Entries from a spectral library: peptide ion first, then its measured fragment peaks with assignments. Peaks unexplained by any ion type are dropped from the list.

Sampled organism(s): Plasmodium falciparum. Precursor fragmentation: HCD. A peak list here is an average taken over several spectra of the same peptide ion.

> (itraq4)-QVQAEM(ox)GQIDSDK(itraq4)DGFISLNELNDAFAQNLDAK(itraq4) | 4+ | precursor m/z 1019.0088
145.107	19	tag ion
173.128	10	int IS-CO
200.103	7	int QA
200.139	6	int VQ-CO
201.123	15	int IS
216.097	8	int NE-CO
219.113	7	int AF
226.081	13	int NE-H2O
228.133	17	int VQ
230.076	14	int ND
244.092	24	int NE
273.167	20	b1
291.214	66	y1
301.113	13	int NDA
315.167	7	int SLN
343.160	12	int LND
357.176	16	int QID
362.251	100	y2
444.208	9	int QIDS
477.278	44	y3
500.293	31	b3
571.331	21	b4
590.362	22	y4
700.376	30	b5
704.406	39	y5
814.453	7	y6-H2O
815.439	19	y6-NH3
832.464	25	y6
847.408	11	b6
886.476	6	y7-NH3
903.502	53	y7
925.446	16	b14^2
953.956	10	b15^2
1027.491	37	b16^2
1032.485	13	b8
1050.570	33	y8
1084.032	33	b17^2
1118.543	21	b18-H2O^2
1121.609	14	y9
1127.547	14	b18^2
1236.633	9	y10
1305.636	13	b21^2
1350.675	10	y11
Confidence: high, 99%

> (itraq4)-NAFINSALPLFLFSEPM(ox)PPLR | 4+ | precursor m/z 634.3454
102.055	17	E immonium
175.120	20	y1
358.214	54	int PLF
363.704	35	y6^2
369.214	19	int SALP
408.227	35	int FLF
449.265	19	a3
477.261	70	b3
482.310	100	y4
521.310	29	int LFLF
590.342	54	b4
662.400	56	y6-CH4SO
704.388	31	b5
726.399	62	y6
773.411	39	b6-H2O
791.425	30	b6
844.449	38	b7-H2O
862.459	49	b7
878.473	28	y8-CH4SO
942.472	30	y8
975.541	39	b8
1025.547	27	y9-CH4SO
Confidence: high, 99%